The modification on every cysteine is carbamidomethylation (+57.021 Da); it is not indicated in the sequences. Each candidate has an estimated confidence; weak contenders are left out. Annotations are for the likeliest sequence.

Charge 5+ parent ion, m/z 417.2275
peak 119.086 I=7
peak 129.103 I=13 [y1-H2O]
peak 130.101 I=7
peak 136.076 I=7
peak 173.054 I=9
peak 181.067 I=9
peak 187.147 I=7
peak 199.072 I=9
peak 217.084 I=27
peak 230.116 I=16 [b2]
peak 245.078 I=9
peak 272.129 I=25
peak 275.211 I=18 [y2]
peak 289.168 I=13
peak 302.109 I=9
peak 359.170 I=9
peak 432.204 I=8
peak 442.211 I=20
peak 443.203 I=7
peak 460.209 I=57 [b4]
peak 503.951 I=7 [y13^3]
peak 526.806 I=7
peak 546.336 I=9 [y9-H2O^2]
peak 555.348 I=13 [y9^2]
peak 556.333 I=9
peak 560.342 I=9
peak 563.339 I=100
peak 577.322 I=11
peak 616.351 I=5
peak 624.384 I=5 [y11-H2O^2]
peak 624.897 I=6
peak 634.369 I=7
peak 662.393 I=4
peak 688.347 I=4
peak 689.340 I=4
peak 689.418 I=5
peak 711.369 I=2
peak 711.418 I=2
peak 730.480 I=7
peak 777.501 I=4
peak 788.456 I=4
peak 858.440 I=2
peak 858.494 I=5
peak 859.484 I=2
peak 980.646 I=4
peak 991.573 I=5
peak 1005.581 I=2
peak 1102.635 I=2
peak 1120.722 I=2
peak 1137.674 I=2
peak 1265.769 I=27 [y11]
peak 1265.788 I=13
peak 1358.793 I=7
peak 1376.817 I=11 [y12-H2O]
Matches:
  TQETLDEGVEHILKVDKK: 0.90
Mods: none
Elemental formula: C90H152N24O32
Calculated mass: 2081.1004 Da
Measured neutral mass: 2081.101 Da
Order not shown by the fragments: T1-Q2, E3-T4, D6-E7, G8-V9, E10-D16

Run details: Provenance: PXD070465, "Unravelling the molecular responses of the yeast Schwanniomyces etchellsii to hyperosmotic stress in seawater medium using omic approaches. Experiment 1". Sample details: organism: Schwanniomyces etchellsii; strain: CECT 11406; material: yeast cells. Protein digestion was performed with trypsin. MS/MS acquired on TripleTOF 6600+.